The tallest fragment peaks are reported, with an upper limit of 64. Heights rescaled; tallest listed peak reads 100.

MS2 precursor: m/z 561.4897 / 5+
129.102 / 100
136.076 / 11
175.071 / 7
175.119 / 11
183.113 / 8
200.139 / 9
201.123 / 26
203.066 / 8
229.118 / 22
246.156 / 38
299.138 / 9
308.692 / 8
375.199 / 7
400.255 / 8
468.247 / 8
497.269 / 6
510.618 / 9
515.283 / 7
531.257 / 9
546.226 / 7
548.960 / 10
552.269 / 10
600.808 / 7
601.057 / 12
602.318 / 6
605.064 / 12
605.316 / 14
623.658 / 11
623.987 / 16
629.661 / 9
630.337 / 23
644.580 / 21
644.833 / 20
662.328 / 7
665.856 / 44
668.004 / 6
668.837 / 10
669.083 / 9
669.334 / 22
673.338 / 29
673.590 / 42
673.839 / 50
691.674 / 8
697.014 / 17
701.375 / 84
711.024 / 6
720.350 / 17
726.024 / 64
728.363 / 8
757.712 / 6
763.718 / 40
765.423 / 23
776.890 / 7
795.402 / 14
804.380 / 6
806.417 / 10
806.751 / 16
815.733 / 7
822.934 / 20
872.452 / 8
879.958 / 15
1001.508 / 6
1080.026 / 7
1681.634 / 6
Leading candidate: LDSAKLSSDQNDKAASAAREELKEAR
Probability correct: 0.99
PTMs: none
Calculated mass: 2802.4108 Da
Precursor mass error: +0.5 ppm
From protein: Lamin-B2 (LMNB2, Q03252)
Residues whose order the peaks leave open: L1-D2, S3-A4, S16-E21, L22-K23
Fragment assignments: y13^2 = 701.375; y20^3 = 726.024; y12^2 = 665.856; y21^3 = 763.718; y2 = 246.156; a2 = 201.123; y14^2 = 765.423; y11^2 = 630.337; b2 = 229.118; y15^2 = 822.934; y19^3 = 697.014; y22^3 13C = 806.751; y16^2 = 879.958; y1 = 175.119; y15^3 = 548.960; y22^3 = 806.417; internal AK = 200.139; y14^3 = 510.618; y17^3 = 629.661; b14-H2O^2 = 728.363; y5^2 = 308.692; internal SAKL = 400.255; internal DS = 203.066; y3 = 375.199; b5 = 515.283; internal SS = 175.071; y20-NH3^2 = 1080.026; b5-H2O = 497.269; y18^2 = 1001.508; y18^3 = 668.004

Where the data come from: The specimen is from Homo sapiens. Sample details: clinical group: histologically normal; time: fetal; material: ovary; extract: basic reversed-phase peptide fractionation; method: basic reversed-phase fractionation, LTQ Orbitrap Elite; fraction: 20. Proteins were subjected to digestion with trypsin. Frag. method: HCD.